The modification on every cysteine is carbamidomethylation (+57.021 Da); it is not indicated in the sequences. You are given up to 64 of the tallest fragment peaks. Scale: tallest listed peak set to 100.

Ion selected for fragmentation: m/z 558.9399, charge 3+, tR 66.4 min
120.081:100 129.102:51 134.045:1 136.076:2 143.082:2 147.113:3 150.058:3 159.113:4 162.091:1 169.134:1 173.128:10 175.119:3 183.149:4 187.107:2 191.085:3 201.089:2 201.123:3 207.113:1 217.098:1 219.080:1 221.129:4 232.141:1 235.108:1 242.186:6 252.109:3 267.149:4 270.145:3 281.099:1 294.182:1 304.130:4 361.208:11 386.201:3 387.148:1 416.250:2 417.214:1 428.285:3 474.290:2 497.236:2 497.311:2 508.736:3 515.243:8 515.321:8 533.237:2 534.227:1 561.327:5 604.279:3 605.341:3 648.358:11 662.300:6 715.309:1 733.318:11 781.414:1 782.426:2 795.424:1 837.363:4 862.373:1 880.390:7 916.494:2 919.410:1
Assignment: SMKGEAEFFSSIKVD (confident)
PTMs: none | Bond coverage: 10 of 14 | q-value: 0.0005 | Order not shown by the fragments: S1-M2, K3-E5, K13-V14
Annotation: 120.081 immonium F, 733.318 b7, 361.208 y3, 648.358 y6, 173.128 SI-CO internal, 880.390 b8, 242.186 IK internal, 561.327 y5, 428.285 SIKV internal, 604.279 b6, 191.085 a2, 201.123 SI internal, 386.201 KGEA internal, 533.237 b5, 474.290 y4, 416.250 SSIK internal, 201.089 EA internal, 207.113 FS-CO internal, 235.108 FS internal, 795.424 y7, 862.373 b8-H2O, 134.045 y1, 387.148 GEAE internal, 715.309 b7-H2O, 219.080 b2, 217.098 FS-H2O internal

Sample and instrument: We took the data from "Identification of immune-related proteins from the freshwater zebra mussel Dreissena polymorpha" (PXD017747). Sampled organism(s): Dreissena polymorpha. Protease for the digest: trypsin. Instrument of acquisition: Q Exactive HF.